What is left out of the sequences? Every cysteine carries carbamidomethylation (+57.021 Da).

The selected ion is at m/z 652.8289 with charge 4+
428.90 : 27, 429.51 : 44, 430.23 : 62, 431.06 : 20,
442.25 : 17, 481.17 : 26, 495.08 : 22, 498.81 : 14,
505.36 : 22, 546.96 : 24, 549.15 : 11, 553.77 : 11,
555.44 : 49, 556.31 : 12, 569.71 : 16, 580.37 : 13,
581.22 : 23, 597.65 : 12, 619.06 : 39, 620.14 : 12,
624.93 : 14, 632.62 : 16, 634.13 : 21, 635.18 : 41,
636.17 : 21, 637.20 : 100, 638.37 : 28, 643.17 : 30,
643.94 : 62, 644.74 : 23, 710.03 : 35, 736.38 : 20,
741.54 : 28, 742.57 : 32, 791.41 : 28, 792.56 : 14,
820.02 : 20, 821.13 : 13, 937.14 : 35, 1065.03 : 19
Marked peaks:
442.25,y8++
481.17,y4
495.08,b12+++
580.37,y5
637.20,y6
638.37,y6 isotope
710.03,y13++
736.38,y7
791.41,b13++
820.02,b14++
937.14,b16++
1065.03,b19++
Hits:
1. THLRDMIILPEM[+31.9898]VGSM[+15.9949]VGVYNGK, 40%
2. THLRDM[+31.9898]IILPEMVGSM[+15.9949]VGVYNGK, 25%
3. THLRDM[+15.9949]IILPEM[+31.9898]VGSMVGVYNGK, 20%
Source protein: Small ribosomal subunit protein uS19 (RPS15, P62841)
Observed mass: 2607.286 Da

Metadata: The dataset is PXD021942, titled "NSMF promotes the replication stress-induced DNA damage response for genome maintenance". The analysed material came from Homo sapiens. The study asks how NSMF contributes to the replication stress response and ATR stimulation. To find NSMF-associated proteins, SFB-tagged NSMF was expressed in HEK293T cells and immunoprecipitated, and the co-purified proteins were identified by LC-MS/MS against a mock pull-down control. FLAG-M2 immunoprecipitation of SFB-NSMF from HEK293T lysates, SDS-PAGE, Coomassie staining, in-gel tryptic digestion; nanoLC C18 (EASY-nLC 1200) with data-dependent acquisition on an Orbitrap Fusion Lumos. The sample: strain: HEK293T; material: cell lysate; extract: FLAG-M2 immunoprecipitation, in-gel digest. Digestion: trypsin. MS2 spectra: CID, acquired on Orbitrap Fusion Lumos. Fragment m/z values are accurate only to about 0.5.